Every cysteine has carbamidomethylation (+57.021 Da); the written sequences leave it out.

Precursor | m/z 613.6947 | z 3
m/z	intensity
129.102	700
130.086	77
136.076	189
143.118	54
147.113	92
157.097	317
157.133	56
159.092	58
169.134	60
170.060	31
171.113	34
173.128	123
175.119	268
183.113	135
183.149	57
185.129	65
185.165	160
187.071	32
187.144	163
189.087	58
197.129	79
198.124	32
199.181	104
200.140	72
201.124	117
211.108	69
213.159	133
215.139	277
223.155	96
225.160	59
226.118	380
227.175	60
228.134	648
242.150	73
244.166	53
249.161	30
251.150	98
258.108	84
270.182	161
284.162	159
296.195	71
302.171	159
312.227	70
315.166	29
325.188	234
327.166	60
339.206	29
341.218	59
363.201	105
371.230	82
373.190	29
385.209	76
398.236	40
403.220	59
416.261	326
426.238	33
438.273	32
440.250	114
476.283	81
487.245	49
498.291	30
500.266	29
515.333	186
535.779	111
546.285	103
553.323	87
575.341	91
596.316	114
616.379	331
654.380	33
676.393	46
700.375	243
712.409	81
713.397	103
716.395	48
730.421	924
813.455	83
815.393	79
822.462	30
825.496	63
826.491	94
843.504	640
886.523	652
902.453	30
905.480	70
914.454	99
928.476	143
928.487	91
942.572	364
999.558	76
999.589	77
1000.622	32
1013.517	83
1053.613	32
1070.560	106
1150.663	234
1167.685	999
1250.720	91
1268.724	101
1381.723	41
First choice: GVITSLTPQVLNTVLQR
Posterior probability: 99%
Other candidates: none
Modified residues: none; Elemental formula: C81H143N23O25; Theoretical neutral mass: 1838.0625 Da; Precursor mass error: -0.2 ppm; Species: Nematostella vectensis; Observed mass: 1838.062 Da; Order not shown by the fragments: G1-V2, S5-L6, P8-Q9, L15-Q16
Fragment assignments:
1167.69  y10
730.42  y6
129.10  a2
228.13  int. QV
843.50  y7
226.12  int. PQ
942.57  y8
616.38  y5
416.26  y3
157.10  b2
215.14  int. IT
175.12  y1
1150.66  y10-NH3
325.19  int. PQV
515.33  y4
187.14  int. IT-CO
270.18  b3
185.17  int. VI-CO
284.16  int. ITS-H2O
302.17  int. ITS
183.11  int. SL-H2O
213.16  int. VI
173.13  int. SL-CO
201.12  int. SL
440.25  b5-H2O
713.40  y6-NH3
1268.72  y11
575.34  y10-H2O^2+
1250.72  y11-H2O
371.23  b4
712.41  y6-H2O
197.13  int. IT-H2O
242.15  int. LQ
200.14  int. QV-CO
825.50  y7-H2O
327.17  int. TPQ
341.22  int. QVL
403.22  int. TSLT
189.09  int. TS
654.38  b7-H2O
426.24  int. TPQV
198.12  int. PQ-CO
1053.61  y9-NH3
438.27  int. PQVL
315.17  int. NTV

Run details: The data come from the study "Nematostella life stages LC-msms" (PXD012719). The biological source of the sample is Nematostella vectensis. Enzymatic digestion was performed using trypsin. Analysis was carried out on Q Exactive. Multiply charged fragments may be listed at their singly charged m/z, since the data were charge-deconvoluted.